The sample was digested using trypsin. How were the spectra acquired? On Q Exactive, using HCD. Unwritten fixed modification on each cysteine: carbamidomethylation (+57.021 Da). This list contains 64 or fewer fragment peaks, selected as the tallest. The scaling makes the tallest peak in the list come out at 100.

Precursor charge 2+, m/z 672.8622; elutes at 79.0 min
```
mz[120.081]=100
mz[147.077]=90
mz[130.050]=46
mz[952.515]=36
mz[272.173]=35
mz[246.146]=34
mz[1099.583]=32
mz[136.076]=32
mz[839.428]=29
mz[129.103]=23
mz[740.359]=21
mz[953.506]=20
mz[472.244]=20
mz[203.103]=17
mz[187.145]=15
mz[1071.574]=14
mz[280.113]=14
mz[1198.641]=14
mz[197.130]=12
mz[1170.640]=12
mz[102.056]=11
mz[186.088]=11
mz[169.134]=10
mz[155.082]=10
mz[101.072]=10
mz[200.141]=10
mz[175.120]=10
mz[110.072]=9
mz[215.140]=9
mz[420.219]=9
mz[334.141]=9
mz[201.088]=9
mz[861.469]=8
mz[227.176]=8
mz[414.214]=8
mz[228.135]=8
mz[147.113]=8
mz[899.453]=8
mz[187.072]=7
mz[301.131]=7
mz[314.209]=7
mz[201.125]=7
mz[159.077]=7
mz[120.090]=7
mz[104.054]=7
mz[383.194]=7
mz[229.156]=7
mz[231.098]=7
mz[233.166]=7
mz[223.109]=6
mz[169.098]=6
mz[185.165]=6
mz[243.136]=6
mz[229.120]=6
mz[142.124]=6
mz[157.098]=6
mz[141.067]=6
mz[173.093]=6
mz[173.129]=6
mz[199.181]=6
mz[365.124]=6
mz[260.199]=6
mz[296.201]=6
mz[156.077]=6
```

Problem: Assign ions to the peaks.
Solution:
147.077,y1
246.146,y2
740.359,b6
839.428,b7
420.219,b7(2+)
952.515,b8
1099.583,b9
1198.641,b10
130.050,y1-NH3
228.135,y2-H2O
229.120,y2-NH3
215.140,IE-CO internal
243.136,IE internal
101.072,immonium Q
102.056,immonium E
120.081,immonium F

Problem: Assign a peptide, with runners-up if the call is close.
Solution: RIEPEDVLFVQ
Probability: 99%